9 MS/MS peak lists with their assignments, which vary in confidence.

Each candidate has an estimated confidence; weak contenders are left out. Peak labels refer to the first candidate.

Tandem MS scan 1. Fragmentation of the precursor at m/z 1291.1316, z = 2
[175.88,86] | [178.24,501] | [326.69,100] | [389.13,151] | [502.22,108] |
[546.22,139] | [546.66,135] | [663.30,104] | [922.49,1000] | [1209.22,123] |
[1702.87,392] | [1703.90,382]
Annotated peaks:
389.13,b4
502.22,b5
922.49,y8
1702.87,y15
Candidate: DASDIFTEPVDLQEVPDYSTIVK [uncertain, 60%]

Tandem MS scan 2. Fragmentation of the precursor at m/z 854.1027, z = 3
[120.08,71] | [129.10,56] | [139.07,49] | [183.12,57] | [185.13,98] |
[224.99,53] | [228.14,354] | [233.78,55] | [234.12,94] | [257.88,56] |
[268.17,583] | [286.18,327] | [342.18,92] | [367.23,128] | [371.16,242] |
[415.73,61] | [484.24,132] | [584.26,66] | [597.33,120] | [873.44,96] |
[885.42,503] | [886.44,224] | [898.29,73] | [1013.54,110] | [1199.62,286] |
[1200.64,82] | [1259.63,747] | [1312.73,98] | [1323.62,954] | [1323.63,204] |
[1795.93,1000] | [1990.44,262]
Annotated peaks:
120.08,imm. F
129.10,y1-H2O
228.14,b2
342.18,b3
371.16,int PSGE
597.33,int PSGEII
885.42,y8
1013.54,y9
1199.62,y11
1312.73,y12
1795.93,y17
Candidate: LNNFEFPSGEIISVKPDDNPLSK [probable, 90%]

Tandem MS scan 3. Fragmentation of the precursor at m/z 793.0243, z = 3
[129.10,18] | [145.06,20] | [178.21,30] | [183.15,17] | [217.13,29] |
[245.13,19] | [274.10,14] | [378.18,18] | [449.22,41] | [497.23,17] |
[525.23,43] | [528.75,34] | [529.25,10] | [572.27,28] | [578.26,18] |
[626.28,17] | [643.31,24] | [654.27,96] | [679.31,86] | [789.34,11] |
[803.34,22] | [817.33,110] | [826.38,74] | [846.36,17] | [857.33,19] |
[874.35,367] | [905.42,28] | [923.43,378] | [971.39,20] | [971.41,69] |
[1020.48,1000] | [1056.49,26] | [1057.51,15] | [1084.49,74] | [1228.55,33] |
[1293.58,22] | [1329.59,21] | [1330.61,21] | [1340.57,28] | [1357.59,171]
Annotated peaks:
129.10,y1-H2O
145.06,int SG
217.13,int PF-CO
245.13,int PF
378.18,y3
449.22,y4
497.23,a4
525.23,b4
572.27,int PPFTE
578.26,y5
626.28,a5
643.31,int PPFTEA
654.27,b5
679.31,y6
789.34,a6
817.33,b6
826.38,y7
857.33,b7-NH3
874.35,b7
905.42,y8-H2O
923.43,y8
971.41,b8
1020.48,y9
1084.49,b9
1228.55,b11
1293.58,y12
1329.59,a12
1357.59,b12
Candidate: C[+57.0215]LNHEYGPISGEPPFTEAC[+57.0215]AK [secure, 99%]

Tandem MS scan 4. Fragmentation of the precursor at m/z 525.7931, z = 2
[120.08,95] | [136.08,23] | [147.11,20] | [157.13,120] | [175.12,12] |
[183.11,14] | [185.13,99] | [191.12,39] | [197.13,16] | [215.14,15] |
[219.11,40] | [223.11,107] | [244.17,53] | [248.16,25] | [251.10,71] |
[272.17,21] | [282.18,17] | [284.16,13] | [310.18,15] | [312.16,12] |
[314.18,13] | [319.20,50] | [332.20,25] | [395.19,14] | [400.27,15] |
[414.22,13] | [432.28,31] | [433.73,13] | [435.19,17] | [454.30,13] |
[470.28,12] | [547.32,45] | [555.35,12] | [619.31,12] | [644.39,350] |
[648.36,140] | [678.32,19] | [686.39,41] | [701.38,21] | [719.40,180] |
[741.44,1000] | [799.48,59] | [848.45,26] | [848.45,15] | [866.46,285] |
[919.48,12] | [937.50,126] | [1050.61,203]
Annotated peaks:
120.08,imm. F
147.11,y1
157.13,a2
185.13,b2
248.16,y2
314.18,b3-H2O
319.20,y3
332.20,b3
432.28,y4
433.73,y8++
435.19,int FATD
619.31,b6
648.36,y6
701.38,y7-H2O
719.40,y7
848.45,y8-H2O
866.46,y8
919.48,y9-H2O
937.50,y9
Candidate: LAFATDIATK [secure, 99%]

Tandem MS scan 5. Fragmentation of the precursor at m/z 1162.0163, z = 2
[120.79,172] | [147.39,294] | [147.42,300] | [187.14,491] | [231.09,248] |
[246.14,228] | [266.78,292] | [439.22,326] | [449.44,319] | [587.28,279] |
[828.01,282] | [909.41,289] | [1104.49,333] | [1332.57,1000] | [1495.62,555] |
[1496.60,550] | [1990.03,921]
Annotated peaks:
187.14,a2
439.22,y3
587.28,b5
1332.57,y10
1495.62,y11
Candidate: TIEENQIYTQNEYEEYEK [uncertain, 60%]

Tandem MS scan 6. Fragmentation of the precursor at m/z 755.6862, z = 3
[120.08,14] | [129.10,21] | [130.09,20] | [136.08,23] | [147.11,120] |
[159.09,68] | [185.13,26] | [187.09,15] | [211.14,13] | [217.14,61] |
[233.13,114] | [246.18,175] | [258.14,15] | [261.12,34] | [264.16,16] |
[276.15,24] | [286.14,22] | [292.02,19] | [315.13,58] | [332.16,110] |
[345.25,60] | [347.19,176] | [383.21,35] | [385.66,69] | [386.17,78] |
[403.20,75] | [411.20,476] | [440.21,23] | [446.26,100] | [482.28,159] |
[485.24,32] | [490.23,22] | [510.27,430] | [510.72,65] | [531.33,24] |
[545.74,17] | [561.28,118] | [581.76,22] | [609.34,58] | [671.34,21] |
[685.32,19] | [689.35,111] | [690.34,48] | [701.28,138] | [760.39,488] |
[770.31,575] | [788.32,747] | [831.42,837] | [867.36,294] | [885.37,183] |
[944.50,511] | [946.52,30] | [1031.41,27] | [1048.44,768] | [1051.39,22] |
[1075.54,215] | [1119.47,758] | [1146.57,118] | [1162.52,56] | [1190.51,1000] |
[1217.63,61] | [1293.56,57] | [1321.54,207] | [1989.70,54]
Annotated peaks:
129.10,y1-H2O
130.09,y1-NH3
147.11,y1
944.50,y8
1075.54,y9
1162.52,a10
1190.51,b10
1293.56,a11
1321.54,b11
Candidate: GEDVIDC[+57.0215]C[+57.0215]IKMDTLEIEPK [uncertain, 55%]

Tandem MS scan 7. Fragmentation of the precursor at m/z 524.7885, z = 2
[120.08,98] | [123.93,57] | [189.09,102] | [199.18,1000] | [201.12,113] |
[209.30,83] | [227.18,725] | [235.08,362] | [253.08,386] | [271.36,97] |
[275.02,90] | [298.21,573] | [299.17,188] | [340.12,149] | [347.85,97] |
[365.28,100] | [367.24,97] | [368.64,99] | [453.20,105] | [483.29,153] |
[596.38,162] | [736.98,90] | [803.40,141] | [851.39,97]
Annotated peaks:
189.09,y2-CH4SO
199.18,a2
201.12,int LS
227.18,b2
235.08,y2-H2O
253.08,y2
298.21,b3
299.17,int LGQ
340.12,y3
453.20,y4
596.38,b6
Candidate: LLALGQLSM[+15.9949]S [secure, 99%]

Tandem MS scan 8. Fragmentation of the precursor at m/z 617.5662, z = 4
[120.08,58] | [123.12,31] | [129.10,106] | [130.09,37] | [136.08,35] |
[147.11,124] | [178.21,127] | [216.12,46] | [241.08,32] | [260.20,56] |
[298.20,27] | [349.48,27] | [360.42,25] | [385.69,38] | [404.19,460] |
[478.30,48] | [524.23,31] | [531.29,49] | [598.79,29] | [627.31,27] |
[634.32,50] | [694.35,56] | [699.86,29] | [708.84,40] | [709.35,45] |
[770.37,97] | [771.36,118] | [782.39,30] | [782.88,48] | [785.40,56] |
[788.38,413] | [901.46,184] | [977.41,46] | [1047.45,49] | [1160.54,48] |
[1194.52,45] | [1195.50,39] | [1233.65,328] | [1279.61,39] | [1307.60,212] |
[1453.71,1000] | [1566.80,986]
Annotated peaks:
120.08,imm. F
129.10,y1-H2O
130.09,y1-NH3
147.11,y1
260.20,y2
385.69,b7-H2O++
478.30,y4
634.32,y10++
770.37,b7-H2O
788.38,b7
901.46,b8
1453.71,y12
1566.80,y13
Candidate: KTVEENSILGEFNREQDAFIK [probable, 90%]

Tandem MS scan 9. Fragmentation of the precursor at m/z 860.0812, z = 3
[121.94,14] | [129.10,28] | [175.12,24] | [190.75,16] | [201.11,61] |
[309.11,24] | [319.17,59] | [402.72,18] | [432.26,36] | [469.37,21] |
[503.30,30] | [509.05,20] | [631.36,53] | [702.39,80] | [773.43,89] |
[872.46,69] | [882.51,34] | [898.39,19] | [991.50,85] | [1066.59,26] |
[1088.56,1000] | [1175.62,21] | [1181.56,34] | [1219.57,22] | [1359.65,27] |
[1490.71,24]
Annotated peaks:
175.12,y1
319.17,y3
432.26,y4
503.30,y5
631.36,y6
702.39,y7
773.43,y8
872.46,b8
991.50,y10
1088.56,y11
1219.57,y12
1359.65,b13
1490.71,b14
Candidate: IDKPISSMPSSESMPMSAAQAIGSR [probable, 90%]

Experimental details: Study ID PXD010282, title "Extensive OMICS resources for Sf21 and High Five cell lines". Species in the dataset: Spodoptera frugiperda and Trichoplusia ni. Proteolysis: trypsin. Fragment m/z values are singly charged equivalents where a charge could be assigned, and as recorded otherwise.